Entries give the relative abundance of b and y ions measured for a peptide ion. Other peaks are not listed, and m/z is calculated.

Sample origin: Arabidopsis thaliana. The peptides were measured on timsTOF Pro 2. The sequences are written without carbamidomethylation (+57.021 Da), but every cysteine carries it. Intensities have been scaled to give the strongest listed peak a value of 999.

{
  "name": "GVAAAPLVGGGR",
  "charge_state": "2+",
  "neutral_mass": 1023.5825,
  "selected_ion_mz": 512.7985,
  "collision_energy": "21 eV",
  "mz": [228.13, 299.17, 346.18, 370.21, 558.34, 655.39, 726.43, 736.44, 797.46, 868.50],
  "intensity": [171, 390, 271, 452, 320, 999, 324, 501, 884, 174],
  "ion": ["b3", "b4", "y4", "b5", "y6", "y7", "y8", "b9", "y9", "y10"]
}

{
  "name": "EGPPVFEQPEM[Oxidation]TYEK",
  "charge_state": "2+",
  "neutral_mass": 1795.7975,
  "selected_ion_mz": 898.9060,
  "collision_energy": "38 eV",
  "mz": [381.18, 480.25, 540.27, 627.31, 756.36, 884.41, 913.40, 1041.46, 1170.50, 1257.55, 1317.57, 1513.69],
  "intensity": [683, 834, 917, 173, 248, 999, 473, 789, 571, 571, 586, 308],
  "ion": ["b4", "b5", "y4", "b6", "b7", "b8", "y7", "y8", "y9", "b11", "y10", "y12"]
}

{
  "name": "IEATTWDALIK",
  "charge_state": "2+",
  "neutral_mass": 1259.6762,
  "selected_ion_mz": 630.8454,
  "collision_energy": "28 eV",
  "mz": [373.28, 415.22, 444.32, 516.27, 559.34, 745.42, 846.47, 947.52, 1018.56, 1147.60],
  "intensity": [999, 897, 490, 721, 953, 629, 768, 953, 860, 629],
  "ion": ["y3", "b4", "y4", "b5", "y5", "y6", "y7", "y8", "y9", "y10"]
}

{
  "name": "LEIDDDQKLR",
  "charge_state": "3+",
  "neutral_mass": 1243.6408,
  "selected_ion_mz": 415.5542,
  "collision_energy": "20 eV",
  "mz": [387.71, 416.30, 445.22, 501.76, 544.36, 566.29, 659.38, 774.41, 889.44],
  "intensity": [463, 306, 44, 596, 568, 544, 290, 516, 999],
  "ion": ["y6²⁺", "y3", "y7²⁺", "y8²⁺", "y4", "y9²⁺", "y5", "y6", "y7"]
}

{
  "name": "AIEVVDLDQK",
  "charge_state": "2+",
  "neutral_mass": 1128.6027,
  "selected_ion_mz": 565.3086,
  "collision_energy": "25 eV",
  "mz": [314.17, 413.24, 503.28, 618.31, 717.38, 816.45, 855.45, 945.49],
  "intensity": [833, 815, 88, 999, 596, 657, 430, 517],
  "ion": ["b3", "b4", "y4", "y5", "y6", "y7", "b8", "y8"]
}

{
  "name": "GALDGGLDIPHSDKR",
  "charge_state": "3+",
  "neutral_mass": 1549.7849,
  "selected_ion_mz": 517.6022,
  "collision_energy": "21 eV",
  "mz": [321.67, 597.81, 642.33, 655.33, 711.87, 739.38, 1080.58],
  "intensity": [999, 451, 284, 867, 819, 340, 222],
  "ion": ["y5²⁺", "y11²⁺", "y5", "y12²⁺", "y13²⁺", "y6", "y9"]
}

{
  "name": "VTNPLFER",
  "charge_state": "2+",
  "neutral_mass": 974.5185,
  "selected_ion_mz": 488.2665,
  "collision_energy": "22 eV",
  "mz": [451.23, 564.31, 661.37, 775.41, 876.46],
  "intensity": [999, 893, 606, 957, 733],
  "ion": ["y3", "y4", "y5", "y6", "y7"]
}

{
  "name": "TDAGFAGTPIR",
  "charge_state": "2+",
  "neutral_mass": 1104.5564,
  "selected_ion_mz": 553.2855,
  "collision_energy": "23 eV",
  "mz": [288.12, 345.14, 385.26, 486.30, 492.21, 543.32, 563.25, 614.36, 761.43, 818.45, 889.49],
  "intensity": [999, 779, 826, 669, 692, 488, 385, 983, 684, 991, 684],
  "ion": ["b3", "b4", "y3", "y4", "b5", "y5", "b6", "y6", "y7", "y8", "y9"]
}